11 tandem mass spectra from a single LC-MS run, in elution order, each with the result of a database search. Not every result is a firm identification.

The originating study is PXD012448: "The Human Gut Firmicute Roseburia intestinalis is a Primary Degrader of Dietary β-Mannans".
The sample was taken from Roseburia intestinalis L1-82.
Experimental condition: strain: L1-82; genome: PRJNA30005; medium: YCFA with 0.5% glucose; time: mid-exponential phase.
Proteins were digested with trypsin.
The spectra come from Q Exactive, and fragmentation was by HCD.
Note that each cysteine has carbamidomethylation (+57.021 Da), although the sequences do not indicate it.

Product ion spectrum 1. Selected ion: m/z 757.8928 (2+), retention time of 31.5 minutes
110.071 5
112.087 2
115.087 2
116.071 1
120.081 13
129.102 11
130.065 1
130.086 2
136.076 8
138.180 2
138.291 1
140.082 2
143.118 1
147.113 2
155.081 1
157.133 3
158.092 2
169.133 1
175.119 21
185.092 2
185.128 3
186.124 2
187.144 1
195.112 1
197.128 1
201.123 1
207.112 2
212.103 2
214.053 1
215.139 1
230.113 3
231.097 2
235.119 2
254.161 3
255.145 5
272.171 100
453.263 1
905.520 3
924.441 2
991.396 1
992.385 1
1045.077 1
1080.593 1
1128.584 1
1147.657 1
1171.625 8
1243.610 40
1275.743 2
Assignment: GATIFGYYVRDPR
Confidence: moderate
Neutral mass: 1513.771 Da
Peak annotations: 175.119 is y1, 272.171 is y2, 230.113 is b3, 1128.584 is b10, 1243.610 is b11, 158.092 is y1-NH3, 254.161 is y2-H2O, 255.145 is y2-NH3, 212.103 is b3-H2O, 187.144 is internal TI-CO, 197.128 is internal TI-H2O, 215.139 is internal TI, 112.087 is imm R-NH3, 120.081 is imm F, 136.076 is imm Y

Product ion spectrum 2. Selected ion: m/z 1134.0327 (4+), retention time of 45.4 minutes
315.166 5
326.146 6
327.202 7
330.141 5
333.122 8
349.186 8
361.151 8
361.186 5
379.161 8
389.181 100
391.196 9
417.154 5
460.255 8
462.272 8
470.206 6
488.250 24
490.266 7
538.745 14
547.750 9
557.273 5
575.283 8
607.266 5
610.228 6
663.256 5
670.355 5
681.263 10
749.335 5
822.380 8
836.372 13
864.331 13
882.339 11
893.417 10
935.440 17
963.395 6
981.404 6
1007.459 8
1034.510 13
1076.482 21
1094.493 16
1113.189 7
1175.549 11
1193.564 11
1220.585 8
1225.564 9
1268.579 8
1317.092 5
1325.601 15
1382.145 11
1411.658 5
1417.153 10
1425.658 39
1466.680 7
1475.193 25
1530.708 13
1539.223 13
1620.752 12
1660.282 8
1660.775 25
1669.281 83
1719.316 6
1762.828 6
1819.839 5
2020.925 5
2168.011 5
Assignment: unidentified
Neutral mass: 4532.102 Da

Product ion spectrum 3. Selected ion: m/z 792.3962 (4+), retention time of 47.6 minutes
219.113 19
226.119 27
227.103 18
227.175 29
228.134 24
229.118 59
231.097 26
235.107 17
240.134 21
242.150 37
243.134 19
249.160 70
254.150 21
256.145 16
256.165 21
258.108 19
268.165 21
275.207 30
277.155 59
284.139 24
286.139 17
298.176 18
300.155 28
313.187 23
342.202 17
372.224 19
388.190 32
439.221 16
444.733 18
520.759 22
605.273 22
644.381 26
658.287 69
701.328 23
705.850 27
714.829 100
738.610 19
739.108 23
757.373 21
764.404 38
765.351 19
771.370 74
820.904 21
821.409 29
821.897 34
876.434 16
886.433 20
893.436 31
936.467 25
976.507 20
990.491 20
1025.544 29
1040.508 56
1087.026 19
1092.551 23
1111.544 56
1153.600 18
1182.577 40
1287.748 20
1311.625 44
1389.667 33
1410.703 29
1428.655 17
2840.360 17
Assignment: VEDRINDLQSQIDVLPSGTFFCTRNNK
Confidence: weak
Neutral mass: 3165.556 Da
Peak annotations: 1428.655 is y12, 714.829 is y12^2, 771.370 is y13^2, 820.904 is y14^2, 229.118 is b2, 990.491 is b18^2, 821.409 is y14^2 isotope

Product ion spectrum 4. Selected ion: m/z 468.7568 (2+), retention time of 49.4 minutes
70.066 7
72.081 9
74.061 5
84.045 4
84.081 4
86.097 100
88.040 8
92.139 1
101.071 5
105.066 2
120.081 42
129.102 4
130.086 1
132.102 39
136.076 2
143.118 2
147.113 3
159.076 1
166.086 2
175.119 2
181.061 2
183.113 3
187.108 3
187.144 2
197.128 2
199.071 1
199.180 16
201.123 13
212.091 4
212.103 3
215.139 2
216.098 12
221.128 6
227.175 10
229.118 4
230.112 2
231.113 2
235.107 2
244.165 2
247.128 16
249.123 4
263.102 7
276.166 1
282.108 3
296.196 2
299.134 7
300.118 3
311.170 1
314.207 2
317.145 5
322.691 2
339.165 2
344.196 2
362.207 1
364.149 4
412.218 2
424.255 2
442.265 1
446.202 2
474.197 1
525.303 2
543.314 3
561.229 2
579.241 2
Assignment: unidentified
Neutral mass: 935.499 Da

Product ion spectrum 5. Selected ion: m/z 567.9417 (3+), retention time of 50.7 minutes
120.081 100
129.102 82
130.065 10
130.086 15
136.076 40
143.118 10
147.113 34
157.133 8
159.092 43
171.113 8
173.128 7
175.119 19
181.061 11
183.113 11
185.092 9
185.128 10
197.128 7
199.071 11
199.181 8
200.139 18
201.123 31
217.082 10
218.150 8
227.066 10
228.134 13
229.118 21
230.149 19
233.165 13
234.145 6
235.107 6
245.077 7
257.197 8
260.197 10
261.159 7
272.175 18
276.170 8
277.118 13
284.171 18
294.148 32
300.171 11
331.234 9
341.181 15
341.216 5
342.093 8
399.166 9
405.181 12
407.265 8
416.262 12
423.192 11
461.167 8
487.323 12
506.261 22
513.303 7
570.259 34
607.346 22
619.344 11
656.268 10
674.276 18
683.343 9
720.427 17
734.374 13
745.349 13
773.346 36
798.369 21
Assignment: EDDFKGVIDLFEM[Oxidation]K
Confidence: very strong
Modified residues: oxidation on M13 | Explained intensity: 47% | Neutral mass: 1700.803 Da | Residues the ladder does not order: E1-D2, D3-I8
Peak annotations: 147.113 is y1, 294.148 is y2, 423.192 is y3, 570.259 is y4, 683.343 is y5, 798.369 is y6, 245.077 is b2, 129.102 is y1-H2O, 130.086 is y1-NH3, 230.149 is y2-CH4SO, 405.181 is y3-H2O, 506.261 is y4-CH4SO, 619.344 is y5-CH4SO, 734.374 is y6-CH4SO, 227.066 is b2-H2O, 342.093 is b3-H2O, 674.276 is b6-H2O, 773.346 is b7-H2O, 217.082 is a2, 120.081 is imm F

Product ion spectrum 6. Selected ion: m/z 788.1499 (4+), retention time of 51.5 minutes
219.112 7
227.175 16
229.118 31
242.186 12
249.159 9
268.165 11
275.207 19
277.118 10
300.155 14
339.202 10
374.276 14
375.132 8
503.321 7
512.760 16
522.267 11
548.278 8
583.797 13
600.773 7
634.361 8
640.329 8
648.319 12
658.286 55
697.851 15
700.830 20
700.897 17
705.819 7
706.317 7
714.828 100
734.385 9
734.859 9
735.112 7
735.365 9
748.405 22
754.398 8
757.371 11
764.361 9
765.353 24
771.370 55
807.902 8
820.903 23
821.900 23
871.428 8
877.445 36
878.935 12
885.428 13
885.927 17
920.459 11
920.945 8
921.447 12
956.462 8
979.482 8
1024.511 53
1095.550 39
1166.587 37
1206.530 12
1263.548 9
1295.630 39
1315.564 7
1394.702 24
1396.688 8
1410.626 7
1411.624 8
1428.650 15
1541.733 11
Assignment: unknown
Neutral mass: 3148.570 Da

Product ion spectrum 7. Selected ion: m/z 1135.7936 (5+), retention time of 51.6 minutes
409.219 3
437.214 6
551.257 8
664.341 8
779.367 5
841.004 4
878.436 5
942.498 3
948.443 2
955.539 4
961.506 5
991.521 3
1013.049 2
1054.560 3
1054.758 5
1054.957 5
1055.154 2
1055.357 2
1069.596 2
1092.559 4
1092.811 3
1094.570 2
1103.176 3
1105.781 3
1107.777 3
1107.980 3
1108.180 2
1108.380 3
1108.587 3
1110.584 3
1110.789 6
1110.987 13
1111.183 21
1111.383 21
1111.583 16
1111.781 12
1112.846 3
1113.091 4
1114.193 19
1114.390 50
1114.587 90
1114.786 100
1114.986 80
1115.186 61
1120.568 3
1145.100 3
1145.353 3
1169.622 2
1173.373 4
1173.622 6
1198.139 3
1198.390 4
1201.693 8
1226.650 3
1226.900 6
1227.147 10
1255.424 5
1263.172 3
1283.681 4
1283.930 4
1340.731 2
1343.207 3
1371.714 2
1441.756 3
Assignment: none found
Neutral mass: 5673.932 Da

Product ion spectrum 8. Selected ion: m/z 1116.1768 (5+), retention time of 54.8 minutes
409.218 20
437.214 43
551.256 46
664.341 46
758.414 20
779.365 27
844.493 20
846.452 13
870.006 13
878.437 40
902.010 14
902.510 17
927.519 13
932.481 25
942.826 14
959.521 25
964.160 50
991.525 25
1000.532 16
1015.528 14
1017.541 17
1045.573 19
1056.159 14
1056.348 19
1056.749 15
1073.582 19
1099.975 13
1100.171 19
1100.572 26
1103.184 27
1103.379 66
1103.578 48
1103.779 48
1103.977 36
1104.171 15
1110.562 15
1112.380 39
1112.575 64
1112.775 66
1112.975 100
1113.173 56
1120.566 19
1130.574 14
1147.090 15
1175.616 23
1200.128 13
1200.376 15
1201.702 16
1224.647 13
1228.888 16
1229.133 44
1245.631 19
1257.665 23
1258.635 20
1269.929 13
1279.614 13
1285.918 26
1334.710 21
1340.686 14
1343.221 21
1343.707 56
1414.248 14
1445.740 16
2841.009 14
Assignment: unknown
Neutral mass: 5575.848 Da

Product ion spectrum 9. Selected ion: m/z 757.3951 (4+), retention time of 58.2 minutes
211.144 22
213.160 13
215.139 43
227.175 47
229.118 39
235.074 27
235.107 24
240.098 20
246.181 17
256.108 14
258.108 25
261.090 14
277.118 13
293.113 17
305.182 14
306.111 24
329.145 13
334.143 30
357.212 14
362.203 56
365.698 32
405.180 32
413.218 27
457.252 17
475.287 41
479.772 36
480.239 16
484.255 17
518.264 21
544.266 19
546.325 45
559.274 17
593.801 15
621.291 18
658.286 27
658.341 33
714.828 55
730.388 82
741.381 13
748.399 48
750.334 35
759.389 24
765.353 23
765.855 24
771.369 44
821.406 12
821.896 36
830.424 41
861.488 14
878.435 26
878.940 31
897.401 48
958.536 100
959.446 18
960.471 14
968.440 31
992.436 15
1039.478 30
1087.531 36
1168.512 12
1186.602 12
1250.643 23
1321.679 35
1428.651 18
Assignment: unidentified
Neutral mass: 3025.551 Da

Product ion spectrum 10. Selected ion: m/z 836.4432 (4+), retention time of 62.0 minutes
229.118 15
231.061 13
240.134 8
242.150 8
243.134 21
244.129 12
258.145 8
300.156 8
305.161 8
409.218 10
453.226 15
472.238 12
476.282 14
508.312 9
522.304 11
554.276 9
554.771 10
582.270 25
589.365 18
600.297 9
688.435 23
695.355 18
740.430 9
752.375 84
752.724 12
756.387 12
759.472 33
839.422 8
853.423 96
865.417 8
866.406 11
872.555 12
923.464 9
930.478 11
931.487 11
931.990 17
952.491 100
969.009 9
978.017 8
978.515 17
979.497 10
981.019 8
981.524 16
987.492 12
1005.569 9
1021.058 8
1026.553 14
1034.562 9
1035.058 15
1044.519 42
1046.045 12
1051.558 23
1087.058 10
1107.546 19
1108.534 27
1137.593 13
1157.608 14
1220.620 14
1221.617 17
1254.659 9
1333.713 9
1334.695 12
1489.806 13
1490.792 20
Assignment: no confident match
Neutral mass: 3341.744 Da

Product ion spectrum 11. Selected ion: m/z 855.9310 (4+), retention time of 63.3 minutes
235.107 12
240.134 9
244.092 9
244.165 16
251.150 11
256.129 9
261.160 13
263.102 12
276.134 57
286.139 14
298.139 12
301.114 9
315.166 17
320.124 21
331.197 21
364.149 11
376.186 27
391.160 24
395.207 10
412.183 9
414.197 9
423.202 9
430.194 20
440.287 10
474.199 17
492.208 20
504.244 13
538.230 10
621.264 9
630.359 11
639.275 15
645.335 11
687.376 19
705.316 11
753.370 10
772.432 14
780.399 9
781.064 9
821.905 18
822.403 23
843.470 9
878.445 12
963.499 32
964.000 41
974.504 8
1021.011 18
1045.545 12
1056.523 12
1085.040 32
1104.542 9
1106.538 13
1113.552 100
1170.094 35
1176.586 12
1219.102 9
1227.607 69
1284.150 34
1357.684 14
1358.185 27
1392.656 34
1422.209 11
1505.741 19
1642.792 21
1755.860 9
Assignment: none found
Neutral mass: 3419.695 Da